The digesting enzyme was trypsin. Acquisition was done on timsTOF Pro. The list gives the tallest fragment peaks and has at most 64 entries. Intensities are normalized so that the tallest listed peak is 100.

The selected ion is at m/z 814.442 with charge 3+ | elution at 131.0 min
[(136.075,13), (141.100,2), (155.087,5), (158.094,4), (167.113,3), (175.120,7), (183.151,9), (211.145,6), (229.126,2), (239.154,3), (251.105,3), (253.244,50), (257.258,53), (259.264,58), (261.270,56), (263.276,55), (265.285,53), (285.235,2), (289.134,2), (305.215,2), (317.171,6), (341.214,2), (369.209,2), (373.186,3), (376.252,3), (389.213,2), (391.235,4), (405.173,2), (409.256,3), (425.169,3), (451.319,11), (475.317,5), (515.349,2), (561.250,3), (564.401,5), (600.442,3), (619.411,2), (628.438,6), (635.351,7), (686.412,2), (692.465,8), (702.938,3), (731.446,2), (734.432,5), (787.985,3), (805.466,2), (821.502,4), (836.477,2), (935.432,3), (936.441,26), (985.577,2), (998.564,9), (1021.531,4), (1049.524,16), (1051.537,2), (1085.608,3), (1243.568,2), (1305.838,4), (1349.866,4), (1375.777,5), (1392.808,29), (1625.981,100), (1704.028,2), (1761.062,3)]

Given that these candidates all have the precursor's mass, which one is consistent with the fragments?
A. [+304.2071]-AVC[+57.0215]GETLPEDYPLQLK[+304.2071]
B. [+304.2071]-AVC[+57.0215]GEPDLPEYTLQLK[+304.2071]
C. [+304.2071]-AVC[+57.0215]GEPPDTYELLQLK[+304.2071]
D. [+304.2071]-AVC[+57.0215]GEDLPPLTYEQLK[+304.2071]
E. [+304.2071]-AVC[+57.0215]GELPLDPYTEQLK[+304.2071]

[+304.2071]-AVC[+57.0215]GEDLPPLTYEQLK[+304.2071], listed as D. Matched b and y ions stand at 6 for A, 6 for B, 6 for C, 11 for D and 8 for E.

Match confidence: high, 99%
Peak identities:
451.319 → y1
564.401 → y2
692.465 → y3
821.502 → y4
1085.608 → y6
1392.808 → y9
376.252 → b1
475.317 → b2
635.351 → b3
936.441 → b6
1049.524 → b7
1375.777 → y9-NH3
1021.531 → a7
136.075 → immonium Y
305.215 → intact tag